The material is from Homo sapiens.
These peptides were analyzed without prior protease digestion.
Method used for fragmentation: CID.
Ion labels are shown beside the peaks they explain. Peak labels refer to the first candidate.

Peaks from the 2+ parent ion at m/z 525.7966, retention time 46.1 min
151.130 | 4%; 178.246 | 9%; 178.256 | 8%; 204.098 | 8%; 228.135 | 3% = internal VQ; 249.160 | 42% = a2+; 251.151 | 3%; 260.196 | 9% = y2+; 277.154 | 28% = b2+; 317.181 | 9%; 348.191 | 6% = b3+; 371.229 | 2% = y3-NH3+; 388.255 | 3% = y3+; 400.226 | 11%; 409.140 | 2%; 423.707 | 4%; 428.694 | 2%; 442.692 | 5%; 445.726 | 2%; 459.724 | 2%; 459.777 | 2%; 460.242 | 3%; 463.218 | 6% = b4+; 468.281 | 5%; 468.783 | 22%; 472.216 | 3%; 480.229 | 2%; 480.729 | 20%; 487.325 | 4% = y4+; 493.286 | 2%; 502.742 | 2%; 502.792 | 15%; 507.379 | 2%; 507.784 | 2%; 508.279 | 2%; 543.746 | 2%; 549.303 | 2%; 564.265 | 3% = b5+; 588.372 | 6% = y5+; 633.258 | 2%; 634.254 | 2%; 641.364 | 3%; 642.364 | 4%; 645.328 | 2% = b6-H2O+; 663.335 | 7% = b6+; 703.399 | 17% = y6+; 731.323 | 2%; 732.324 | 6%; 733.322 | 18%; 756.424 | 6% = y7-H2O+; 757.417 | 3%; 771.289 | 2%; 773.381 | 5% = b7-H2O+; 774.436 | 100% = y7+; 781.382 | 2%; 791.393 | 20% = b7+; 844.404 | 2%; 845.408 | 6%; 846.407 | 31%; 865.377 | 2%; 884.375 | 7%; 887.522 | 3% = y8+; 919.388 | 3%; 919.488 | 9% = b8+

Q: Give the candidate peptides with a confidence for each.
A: YLADTVQKL
Confidence in the match: high